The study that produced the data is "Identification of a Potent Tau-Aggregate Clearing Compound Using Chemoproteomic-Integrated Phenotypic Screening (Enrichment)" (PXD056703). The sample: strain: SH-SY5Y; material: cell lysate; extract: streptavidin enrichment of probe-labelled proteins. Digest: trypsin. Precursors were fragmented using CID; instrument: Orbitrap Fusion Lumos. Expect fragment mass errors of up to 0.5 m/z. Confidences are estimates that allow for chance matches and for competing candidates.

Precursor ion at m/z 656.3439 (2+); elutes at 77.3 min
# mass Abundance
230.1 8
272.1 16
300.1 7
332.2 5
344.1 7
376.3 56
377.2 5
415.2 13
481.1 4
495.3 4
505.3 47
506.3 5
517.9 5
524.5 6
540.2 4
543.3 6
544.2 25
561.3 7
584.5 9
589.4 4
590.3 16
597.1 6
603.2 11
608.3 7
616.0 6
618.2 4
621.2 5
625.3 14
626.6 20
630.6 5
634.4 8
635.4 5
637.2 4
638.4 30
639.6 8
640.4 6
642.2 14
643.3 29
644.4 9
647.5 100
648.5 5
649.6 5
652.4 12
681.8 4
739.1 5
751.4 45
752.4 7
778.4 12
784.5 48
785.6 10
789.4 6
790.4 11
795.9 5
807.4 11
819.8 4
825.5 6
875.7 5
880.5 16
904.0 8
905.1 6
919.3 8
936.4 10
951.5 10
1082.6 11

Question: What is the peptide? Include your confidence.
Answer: QTMAEVFEK(+229.16)
Reliability: high

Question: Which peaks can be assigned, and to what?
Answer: 230.1 b2, 344.1 b3-NH3, 376.3 y1, 377.2 y1 13C, 415.2 b4-NH3, 505.3 y2, 506.3 y2 13C, 543.3 b5-H2O, 544.2 b5-NH3, 561.3 b5, 634.4 y3-H2O, 643.3 b6-NH3, 644.4 b6-NH3 13C, 647.5 precursor-H2O^2, 652.4 y3, 751.4 y4, 752.4 y4 13C, 789.4 b7-H2O, 790.4 b7-NH3, 807.4 b7, 880.5 y5, 919.3 b8-NH3, 936.4 b8, 951.5 y6, 1082.6 y7